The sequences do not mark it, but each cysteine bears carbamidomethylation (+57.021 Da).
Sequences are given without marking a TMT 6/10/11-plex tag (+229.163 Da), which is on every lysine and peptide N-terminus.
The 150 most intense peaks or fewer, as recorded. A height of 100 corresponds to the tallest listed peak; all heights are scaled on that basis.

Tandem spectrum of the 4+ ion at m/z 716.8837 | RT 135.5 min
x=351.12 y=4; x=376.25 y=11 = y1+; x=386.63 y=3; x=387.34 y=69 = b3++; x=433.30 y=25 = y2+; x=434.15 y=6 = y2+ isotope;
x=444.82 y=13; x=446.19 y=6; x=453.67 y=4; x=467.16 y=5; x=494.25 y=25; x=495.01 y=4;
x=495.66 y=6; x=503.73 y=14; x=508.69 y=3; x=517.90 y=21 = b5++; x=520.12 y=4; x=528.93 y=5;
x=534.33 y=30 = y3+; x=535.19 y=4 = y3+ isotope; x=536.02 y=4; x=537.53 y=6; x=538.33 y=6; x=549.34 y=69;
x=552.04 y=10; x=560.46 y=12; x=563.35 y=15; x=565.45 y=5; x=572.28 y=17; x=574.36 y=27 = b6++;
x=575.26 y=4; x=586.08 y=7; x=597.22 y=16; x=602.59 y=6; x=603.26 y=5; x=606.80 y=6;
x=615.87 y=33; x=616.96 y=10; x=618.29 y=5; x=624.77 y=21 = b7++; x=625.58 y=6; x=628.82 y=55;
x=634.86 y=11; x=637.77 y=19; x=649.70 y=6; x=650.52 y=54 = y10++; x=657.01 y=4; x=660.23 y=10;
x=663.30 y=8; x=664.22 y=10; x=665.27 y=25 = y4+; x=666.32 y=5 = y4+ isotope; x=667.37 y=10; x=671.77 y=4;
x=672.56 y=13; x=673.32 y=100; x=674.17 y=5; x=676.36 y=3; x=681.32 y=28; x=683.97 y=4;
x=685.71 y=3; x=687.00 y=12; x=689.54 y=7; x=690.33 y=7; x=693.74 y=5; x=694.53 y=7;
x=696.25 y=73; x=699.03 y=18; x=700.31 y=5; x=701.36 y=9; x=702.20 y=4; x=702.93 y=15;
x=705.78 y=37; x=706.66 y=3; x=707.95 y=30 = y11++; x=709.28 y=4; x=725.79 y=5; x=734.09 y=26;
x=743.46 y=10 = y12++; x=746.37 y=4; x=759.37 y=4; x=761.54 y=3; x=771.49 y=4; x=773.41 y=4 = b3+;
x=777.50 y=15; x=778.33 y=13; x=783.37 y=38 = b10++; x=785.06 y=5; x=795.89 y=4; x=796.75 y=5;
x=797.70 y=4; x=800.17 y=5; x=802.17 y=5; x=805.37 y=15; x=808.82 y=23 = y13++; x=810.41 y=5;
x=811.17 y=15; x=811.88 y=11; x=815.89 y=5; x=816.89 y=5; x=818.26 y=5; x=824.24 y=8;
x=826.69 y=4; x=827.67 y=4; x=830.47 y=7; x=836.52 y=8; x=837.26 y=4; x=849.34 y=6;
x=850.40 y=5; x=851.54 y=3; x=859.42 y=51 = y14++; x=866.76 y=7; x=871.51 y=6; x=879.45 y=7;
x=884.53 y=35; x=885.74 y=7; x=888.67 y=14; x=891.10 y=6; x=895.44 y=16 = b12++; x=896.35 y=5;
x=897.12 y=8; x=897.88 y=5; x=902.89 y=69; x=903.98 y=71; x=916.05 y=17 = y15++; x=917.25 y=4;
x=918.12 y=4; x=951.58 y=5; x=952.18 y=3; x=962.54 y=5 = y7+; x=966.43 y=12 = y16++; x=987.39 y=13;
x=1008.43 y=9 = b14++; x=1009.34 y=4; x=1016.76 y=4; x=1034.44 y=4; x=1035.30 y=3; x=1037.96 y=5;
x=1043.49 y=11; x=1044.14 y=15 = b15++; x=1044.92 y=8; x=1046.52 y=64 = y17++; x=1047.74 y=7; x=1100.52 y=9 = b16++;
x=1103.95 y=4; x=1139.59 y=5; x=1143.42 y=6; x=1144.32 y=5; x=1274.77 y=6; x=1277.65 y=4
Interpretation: KADCTITMADSDLLALMTGK with a sodium ion in place of a proton (+21.982 Da) (unlocalised), high
From protein: Sterol carrier protein 2 (Scp2, P32020)
Protein's organism: Mus musculus
Precursor neutral mass: 2863.506 Da

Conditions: Taxonomy: Mus musculus. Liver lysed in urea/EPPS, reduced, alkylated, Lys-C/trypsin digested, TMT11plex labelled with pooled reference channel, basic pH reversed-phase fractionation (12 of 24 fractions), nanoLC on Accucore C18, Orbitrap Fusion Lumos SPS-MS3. The sample: material: liver; strain: Collaborative Cross inbred strains (mixed); mixed: 10 Collaborative Cross mice of both sexes plus pooled reference channel. For digestion, trypsin was used. MS/MS on Orbitrap Fusion Lumos, fragmentation by CID. MS2 resolution: low (0.5 m/z tolerance).